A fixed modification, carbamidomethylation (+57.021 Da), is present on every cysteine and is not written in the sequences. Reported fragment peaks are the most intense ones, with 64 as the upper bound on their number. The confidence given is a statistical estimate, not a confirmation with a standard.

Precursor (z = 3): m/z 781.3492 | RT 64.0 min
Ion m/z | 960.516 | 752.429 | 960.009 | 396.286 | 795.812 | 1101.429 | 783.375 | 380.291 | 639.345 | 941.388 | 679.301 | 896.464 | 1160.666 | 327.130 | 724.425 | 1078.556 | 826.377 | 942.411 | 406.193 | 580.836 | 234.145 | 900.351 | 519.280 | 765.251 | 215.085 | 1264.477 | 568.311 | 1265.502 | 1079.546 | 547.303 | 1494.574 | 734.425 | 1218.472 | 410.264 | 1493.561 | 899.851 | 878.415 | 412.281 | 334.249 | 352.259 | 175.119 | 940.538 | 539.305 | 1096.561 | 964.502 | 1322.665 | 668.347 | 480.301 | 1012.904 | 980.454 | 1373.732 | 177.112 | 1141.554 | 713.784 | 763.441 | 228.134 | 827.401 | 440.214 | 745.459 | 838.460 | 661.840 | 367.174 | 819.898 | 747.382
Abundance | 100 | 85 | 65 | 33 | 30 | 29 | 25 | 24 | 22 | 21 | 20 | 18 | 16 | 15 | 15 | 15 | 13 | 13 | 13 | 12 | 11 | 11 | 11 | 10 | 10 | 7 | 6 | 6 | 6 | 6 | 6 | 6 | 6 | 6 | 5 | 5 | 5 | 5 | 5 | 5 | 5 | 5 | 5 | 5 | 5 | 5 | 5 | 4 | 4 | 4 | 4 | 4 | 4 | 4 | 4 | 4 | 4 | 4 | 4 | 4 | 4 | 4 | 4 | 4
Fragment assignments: y2 at 234.145 | y4 at 406.193 | y5 at 519.280 | y6 at 679.301 | y7 at 826.377 | y8 at 941.388 | y9 at 1101.429 | y10 at 1264.477 | y12 at 1493.561 | y13^2 at 795.812 | b6 at 568.311 | b7 at 639.345 | b8 at 752.429 | b10 at 964.502 | b11 at 1078.556 | b8-H2O at 734.425 | int. PN[+0.9840]N at 327.130 | int. LPN[+0.9840]N at 440.214 | int. PN[+0.9840]NYCD at 765.251 | y12+i at 1494.574
Potential peptides:
* KGPDGLALPN[+0.9840]NYCDFCLGDSK - 75%
* KGPDGLALPNN[+0.9840]YCDFCLGDSK - 10%
Localization is not certain.
Organism: Homo sapiens
Observed mass: 2341.026 Da

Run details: Species: Homo sapiens. Conditions of this sample: strain: U2OS; treatment: untreated; time: 0 h; extract: His10-SUMO-2 conjugate purification (denaturing). Digestion: trypsin. Ions fragmented via HCD.